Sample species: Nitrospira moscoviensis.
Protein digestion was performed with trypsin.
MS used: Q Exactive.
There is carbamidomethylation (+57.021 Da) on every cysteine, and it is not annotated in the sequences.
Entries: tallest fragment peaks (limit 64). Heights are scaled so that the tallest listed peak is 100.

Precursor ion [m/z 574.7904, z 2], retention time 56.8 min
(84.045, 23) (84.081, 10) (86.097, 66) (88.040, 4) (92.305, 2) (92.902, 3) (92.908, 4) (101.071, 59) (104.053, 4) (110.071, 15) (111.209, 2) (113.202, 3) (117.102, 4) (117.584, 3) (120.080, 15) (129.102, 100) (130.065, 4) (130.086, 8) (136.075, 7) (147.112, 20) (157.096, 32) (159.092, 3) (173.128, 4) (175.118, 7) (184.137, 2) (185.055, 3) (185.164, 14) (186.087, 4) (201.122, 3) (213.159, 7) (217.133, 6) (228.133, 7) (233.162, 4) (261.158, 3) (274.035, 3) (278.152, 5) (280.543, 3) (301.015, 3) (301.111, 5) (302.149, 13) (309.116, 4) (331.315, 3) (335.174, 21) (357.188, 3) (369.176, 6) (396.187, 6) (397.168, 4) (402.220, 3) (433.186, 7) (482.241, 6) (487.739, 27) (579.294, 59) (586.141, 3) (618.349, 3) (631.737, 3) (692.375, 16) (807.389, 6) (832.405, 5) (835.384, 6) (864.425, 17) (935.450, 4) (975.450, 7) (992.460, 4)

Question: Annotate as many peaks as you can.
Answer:
m/z 147.112: y1+ +K
m/z 278.152: y2+ +M
m/z 335.174: y3+ +G
m/z 482.241: y4+ +F
m/z 579.294: y5+ +P
m/z 692.375: y6+ +L
m/z 864.425: y8+ +GD
m/z 157.096: b2+ +GV
m/z 130.086: y1-NH3+
m/z 975.450: y9-NH3+
m/z 487.739: y9-H2O++
m/z 129.102: a2+
m/z 186.087: int QG
m/z 228.133: int VQ
m/z 301.111: int QGD
m/z 302.149: int PFG
m/z 433.186: int PFGM
m/z 84.045: imm(Q-NH3)
m/z 84.081: imm(K-NH3)
m/z 86.097: imm(L/I)
m/z 88.040: imm(D)
m/z 101.071: imm(Q)
m/z 104.053: imm(M)
m/z 120.080: imm(F)

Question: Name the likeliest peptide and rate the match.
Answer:
1. GVQGDLPFGMK: 99%

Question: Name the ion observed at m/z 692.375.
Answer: m/z: 692.375 | Ion: y6+ | Description: the last 6 residues (LPFGMK), charge 1+

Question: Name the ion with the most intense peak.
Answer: Assignment for m/z 129.102: a2+, i.e. the first 2 residues (GV), charge 1+, minus CO.